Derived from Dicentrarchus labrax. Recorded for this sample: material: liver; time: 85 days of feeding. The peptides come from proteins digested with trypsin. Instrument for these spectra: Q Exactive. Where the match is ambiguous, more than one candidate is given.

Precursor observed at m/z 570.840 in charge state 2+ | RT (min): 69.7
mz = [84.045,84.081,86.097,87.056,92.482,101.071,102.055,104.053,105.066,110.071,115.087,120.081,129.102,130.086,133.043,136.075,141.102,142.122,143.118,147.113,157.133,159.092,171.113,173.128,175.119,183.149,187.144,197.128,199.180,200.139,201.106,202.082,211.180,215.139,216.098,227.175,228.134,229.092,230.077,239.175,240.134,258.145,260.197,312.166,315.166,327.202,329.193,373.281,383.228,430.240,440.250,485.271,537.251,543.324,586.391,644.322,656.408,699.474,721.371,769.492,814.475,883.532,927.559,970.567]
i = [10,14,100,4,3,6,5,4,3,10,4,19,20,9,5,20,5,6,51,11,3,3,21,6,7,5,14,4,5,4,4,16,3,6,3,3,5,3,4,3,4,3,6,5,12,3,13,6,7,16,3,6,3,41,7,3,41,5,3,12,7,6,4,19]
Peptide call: AVSNLILTGPR
Est. probability: 0.99
Next best: none found
Modifications: none
Chemical formula: C50H89N15O15
Source protein: DEP domain containing MTOR-interacting protein (deptor, A0A8C4DXV0)
Assignments: 86.097 -> Imm-L/I, 87.056 -> Imm-N, 143.118 -> a(2), 171.113 -> b(2), 175.119 -> y(1), 187.144 -> internal-LT-28, 197.128 -> internal-LT-18, 199.180 -> internal-LI-28, 200.139 -> internal-NL-28, 202.082 -> internal-SN, 215.139 -> internal-LT, 227.175 -> internal-LI, 228.134 -> internal-NL, 240.134 -> b(3)-18, 258.145 -> b(3), 312.166 -> y(3)-17, 315.166 -> internal-SNL, 329.193 -> y(3), 430.240 -> y(4), 485.271 -> b(5), 543.324 -> y(5), 656.408 -> y(6), 769.492 -> y(7), 883.532 -> y(8), 970.567 -> y(9)